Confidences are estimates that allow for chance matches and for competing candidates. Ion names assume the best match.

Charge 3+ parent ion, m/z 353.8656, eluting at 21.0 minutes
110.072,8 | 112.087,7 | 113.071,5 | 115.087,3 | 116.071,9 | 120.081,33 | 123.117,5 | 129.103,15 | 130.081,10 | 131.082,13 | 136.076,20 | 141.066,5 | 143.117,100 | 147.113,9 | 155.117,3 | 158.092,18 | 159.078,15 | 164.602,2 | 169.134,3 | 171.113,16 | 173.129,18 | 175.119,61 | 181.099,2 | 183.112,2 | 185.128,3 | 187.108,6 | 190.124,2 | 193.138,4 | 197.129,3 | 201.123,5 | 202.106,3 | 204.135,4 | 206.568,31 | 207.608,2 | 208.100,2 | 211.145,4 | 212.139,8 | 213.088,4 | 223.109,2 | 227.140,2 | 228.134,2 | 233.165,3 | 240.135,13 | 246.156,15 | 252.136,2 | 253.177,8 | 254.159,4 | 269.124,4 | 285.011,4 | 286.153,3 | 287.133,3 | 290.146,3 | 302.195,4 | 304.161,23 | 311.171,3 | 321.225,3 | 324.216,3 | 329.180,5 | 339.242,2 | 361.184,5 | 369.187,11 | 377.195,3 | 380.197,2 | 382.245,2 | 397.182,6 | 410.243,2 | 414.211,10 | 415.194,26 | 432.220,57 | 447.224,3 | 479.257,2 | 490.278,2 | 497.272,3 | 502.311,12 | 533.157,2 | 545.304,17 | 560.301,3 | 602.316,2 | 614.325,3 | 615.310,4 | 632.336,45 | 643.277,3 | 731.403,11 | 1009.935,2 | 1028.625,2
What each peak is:
* 175.119 = y1 +R
* 304.161 = y2 +E
* 432.220 = y3 +Q
* 545.304 = y4 +L
* 632.336 = y5 +S
* 731.403 = y6 +V
* 171.113 = b2 +GL
* 228.134 = b3 +G
* 329.180 = b4 +T
* 158.092 = y1-17
* 286.153 = y2-18
* 287.133 = y2-17
* 414.211 = y3-18
* 415.194 = y3-17
* 207.608 = y3-18(2+)
* 208.100 = y3-17(2+)
* 614.325 = y5-18
* 615.310 = y5-17
* 311.171 = b4-18
* 410.243 = b5-18
* 497.272 = b6-18
* 143.117 = a2
* 173.129 = int. TV-28
* 183.112 = int. TV-18
* 187.108 = int. VS
* 201.123 = int. TV
* 112.087 = imm. R-17
Proposed peptide: GLGTVSLQER - 0.99
Modified residues: none | Chemical formula: C44H78N14O16 | Intensity explained: 55% | Bonds covered: 8 of 9 | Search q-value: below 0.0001 | Protein match: DNA-directed RNA polymerase subunit beta (PF1564, Q8U0M3) | Location: 821-830 | Observed mass: 1058.575 Da | Order not shown by the fragments: G1-L2

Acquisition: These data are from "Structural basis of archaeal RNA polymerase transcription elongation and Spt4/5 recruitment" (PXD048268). In terms of species, the sample is from Pyrococcus furiosus. Experimental condition: material: His-tag affinity eluate from cell lysate; genotype: His-tagged rpoD (RNA polymerase subunit D); treatment: pulldown bait: His-tagged RNA polymerase; time: 12 hours growth; medium: half-strength SME with yeast extract, peptone, pyruvate; setting: 95 °C, anaerobic. enzyme=trypsin. Measurements were performed with Q Exactive HF as the instrument.